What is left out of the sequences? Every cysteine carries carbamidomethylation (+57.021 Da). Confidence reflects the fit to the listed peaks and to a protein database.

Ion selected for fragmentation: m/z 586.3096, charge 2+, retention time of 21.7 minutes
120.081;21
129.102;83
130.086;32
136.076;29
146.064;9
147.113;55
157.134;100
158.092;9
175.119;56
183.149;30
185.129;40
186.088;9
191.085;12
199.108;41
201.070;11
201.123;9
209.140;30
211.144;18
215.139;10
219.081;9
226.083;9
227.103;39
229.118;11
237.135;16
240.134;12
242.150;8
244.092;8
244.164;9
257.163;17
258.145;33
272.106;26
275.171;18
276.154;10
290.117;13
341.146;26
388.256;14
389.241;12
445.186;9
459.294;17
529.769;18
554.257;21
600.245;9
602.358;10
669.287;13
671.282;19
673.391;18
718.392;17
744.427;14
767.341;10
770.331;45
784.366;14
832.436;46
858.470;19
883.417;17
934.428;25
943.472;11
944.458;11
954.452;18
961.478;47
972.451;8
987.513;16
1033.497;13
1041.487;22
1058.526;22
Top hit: LPENMQALQK (prob. 99%)
Formula: C50H86N14O16S | Mass error: -1.7 ppm | Matched intensity: 41% | Bond coverage: 8 of 9 | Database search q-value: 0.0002 | Protein match: B30.2/SPRY domain-containing protein (LOC112531052, A0A8V0XM13) | Species: Gallus gallus | Order not fixed by the main ion series: M5-Q6
Interpreted peaks:
129.102 y(1)-H2O
130.086 y(1)-NH3
147.113 y(1)
183.149 a(2)
211.144 b(2)
257.163 y(2)-H2O
258.145 y(2)-NH3
275.171 y(2)
341.146 int. PEN
388.256 y(3)
445.186 int. NMQA
459.294 y(4)
529.769 y(9)++
600.245 int. PENMQ
671.282 int. PENMQA
718.392 y(6)
767.341 b(7)-NH3
784.366 b(7)
832.436 y(7)
943.472 y(8)-H2O
944.458 y(8)-NH3
961.478 y(8)
1058.526 y(9)

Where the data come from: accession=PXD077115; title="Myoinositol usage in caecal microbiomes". The sample was prepared from Gallus gallus. Experimental condition: material: enrichment culture cell pellet from caecal digesta; treatment: 13C-labelled myo-inositol, 1 mM; dose: 1 mM; time: 8 hour incubation; medium: anaerobic minimal medium, 39 °C. Digestion of the proteins employed trypsin. Fragmentation was carried out by HCD, with Q Exactive HF as the instrument.